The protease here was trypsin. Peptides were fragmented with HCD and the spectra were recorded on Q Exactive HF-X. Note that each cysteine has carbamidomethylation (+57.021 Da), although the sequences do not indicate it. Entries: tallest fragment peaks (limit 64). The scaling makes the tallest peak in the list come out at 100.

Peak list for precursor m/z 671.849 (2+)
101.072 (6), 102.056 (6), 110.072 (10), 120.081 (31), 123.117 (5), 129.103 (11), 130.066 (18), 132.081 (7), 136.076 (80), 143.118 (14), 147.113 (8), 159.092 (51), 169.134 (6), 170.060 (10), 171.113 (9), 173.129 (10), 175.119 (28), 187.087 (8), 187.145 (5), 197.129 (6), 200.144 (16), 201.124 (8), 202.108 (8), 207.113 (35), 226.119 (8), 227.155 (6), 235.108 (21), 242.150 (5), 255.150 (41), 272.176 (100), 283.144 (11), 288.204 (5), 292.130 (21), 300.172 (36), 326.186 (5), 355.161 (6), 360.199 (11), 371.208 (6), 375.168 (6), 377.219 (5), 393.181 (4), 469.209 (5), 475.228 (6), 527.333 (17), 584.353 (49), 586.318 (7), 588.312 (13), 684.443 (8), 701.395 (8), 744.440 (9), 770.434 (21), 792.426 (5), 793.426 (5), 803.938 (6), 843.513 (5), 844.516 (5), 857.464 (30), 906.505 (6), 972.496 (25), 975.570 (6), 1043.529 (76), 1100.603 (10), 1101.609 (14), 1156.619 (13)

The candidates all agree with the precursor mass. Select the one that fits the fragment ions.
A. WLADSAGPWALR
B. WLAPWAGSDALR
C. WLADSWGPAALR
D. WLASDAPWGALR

Option C: WLADSWGPAALR.

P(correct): 99%
Identified fragments: 175.119 = y1, 288.204 = y2, 527.333 = y5, 584.353 = y6, 770.434 = y7, 857.464 = y8, 972.496 = y9, 1043.529 = y10, 1156.619 = y11, 300.172 = b2, 371.208 = b3, 272.176 = a2, 226.119 = internal GPA, 159.092 = immonium W